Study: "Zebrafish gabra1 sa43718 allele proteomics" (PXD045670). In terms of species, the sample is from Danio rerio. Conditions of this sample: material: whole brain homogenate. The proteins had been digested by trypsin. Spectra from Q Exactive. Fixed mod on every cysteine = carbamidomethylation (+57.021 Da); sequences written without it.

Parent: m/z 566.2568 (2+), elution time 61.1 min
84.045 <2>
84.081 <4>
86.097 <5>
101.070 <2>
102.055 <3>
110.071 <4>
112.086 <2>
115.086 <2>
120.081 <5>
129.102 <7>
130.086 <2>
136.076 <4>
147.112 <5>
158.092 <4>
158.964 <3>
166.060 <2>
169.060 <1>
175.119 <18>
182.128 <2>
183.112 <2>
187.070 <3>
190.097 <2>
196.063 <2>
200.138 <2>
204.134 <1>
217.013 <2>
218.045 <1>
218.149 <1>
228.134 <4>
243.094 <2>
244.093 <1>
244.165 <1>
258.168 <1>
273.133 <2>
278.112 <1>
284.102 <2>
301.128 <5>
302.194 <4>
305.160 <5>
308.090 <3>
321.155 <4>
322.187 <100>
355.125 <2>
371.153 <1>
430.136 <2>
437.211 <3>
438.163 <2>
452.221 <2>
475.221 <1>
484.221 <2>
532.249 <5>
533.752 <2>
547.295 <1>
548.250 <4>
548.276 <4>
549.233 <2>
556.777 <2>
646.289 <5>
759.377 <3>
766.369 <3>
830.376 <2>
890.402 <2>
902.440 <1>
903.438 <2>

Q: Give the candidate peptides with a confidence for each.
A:
1. EGGELNGGGGER (99%)

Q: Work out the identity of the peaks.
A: 84.045 immonium E-H2O, 86.097 immonium L/I, 102.055 a1, 112.086 immonium R-NH3, 158.092 y1-NH3, 169.060 b2-H2O, 175.119 y1, 187.070 b2, 244.093 b3, 355.125 b4-H2O, 475.221 y5, 532.249 y6, 646.289 y7, 759.377 y8

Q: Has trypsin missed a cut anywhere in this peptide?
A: The peptide contains none.

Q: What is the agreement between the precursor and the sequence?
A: m/z (calc) = 566.2549; error = +3.4 ppm.